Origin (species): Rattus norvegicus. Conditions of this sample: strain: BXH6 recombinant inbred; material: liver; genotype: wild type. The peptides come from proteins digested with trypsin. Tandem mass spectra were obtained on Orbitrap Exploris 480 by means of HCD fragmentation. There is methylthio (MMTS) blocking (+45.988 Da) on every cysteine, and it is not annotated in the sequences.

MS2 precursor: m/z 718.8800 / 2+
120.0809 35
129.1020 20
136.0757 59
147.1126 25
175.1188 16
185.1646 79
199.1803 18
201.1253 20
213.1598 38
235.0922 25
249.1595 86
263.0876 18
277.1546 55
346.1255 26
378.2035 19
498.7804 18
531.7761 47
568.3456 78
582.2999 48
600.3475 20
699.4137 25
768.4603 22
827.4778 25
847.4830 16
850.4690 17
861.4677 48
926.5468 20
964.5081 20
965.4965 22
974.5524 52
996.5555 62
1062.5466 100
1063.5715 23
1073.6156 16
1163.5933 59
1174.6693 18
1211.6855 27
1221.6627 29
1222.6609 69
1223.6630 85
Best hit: CLTVLSLQESGLK
Posterior probability: 90%
Other contenders: none
Modifications: only the fixed ones; Molecular formula: C61H109N15O20S2; Bond coverage: 5 of 12; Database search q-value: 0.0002; Protein match: Filamin B (Flnb, A0A0G2JXT8); Residues: 2289-2301; Organism: Rattus norvegicus
Peaks accounted for:
147.1126,y1+
861.4677,y8+
974.5524,y9+
1073.6156,y10+
1174.6693,y11+
263.0876,b2+
129.1020,y1-H2O+
346.1255,b3-H2O+
235.0922,a2+